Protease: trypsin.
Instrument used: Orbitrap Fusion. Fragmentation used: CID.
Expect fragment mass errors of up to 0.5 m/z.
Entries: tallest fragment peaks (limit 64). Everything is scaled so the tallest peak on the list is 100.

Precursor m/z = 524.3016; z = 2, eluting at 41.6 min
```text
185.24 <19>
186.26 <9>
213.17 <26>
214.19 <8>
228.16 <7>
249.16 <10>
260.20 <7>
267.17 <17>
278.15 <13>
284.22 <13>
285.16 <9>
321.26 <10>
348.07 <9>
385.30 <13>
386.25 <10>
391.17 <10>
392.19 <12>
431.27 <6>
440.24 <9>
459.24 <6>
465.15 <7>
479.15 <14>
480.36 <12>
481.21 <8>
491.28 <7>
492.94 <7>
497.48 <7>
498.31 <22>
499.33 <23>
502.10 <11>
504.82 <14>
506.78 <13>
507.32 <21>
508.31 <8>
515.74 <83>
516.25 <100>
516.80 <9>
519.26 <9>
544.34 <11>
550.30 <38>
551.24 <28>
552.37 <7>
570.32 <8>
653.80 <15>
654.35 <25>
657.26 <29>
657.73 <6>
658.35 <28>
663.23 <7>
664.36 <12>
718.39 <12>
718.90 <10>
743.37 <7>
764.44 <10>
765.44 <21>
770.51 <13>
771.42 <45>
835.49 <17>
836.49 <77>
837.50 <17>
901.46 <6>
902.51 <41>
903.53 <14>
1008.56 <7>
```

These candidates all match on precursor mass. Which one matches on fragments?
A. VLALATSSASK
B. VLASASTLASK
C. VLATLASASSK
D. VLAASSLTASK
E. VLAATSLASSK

Option C, VLATLASASSK. Matched b and y ions: 8 for A, 8 for B, 12 for C, 8 for D and 8 for E.

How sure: 0.99
Peak annotations: {"a2": 185.24, "b2": 213.17, "b3": 284.22, "y3": 321.26, "b4": 385.30, "y4": 392.19, "y5": 479.15, "b5": 498.31, "p-H2O++": 515.74, "p-NH3++": 516.25, "y6": 550.30, "y7": 663.23, "y8": 764.44, "y9": 835.49, "b10": 901.46}